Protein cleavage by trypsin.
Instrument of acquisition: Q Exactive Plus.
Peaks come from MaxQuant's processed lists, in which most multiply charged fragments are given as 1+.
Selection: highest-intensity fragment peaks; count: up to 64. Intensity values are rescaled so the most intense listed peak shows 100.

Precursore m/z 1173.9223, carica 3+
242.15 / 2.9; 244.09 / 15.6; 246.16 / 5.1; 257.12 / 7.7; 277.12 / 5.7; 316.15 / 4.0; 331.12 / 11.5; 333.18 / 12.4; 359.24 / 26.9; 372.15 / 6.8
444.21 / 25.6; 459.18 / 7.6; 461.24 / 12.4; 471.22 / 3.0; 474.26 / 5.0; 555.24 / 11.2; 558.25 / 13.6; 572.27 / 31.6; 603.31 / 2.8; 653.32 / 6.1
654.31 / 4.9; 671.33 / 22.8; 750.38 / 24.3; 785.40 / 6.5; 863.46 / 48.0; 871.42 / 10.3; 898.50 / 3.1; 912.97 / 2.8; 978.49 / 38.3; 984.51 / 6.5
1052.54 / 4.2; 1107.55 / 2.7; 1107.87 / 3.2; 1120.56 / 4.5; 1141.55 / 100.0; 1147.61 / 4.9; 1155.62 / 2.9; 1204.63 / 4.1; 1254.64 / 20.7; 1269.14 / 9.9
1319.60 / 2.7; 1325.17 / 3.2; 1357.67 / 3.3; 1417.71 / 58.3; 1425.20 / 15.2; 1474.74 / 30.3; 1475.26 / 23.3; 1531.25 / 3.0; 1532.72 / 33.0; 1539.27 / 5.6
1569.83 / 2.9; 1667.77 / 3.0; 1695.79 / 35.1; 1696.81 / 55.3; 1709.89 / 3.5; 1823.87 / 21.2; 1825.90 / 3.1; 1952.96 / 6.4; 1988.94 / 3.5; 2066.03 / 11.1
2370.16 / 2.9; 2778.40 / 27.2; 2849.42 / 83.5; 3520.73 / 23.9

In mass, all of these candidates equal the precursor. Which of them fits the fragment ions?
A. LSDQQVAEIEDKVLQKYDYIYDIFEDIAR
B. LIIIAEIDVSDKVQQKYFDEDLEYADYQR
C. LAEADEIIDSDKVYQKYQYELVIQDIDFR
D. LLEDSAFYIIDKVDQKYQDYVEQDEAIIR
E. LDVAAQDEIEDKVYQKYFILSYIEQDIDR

Option A.

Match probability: 0.99
Assigned peaks: 242.15: int. LQ; 244.09: int. DQ; 246.16: y2+; 257.12: int. QQ; 277.12: int. FE; 316.15: b3+; 331.12: int. SDQ; 359.24: y3+; 372.15: int. DQQ; 444.21: b4+; 459.18: int. SDQQ; 471.22: int. DQQV; 474.26: y4+; 555.24: b5-NH3+; 572.27: b5+; 603.31: y5+; 653.32: b6-H2O+; 654.31: b6-NH3+; 671.33: b6+; 750.38: y6+; 863.46: y7+; 871.42: b8+; 978.49: y8+; 984.51: b9+; 1141.55: y9+; 1254.64: y10+; 1325.17: y21++; 1417.71: y11+; 1425.20: y23++; 1474.74: y24++; 1532.72: y12+; 1695.79: y13+; 1696.81: y13+ isotope; 1823.87: y14+; 2778.40: y22+; 2849.42: y23+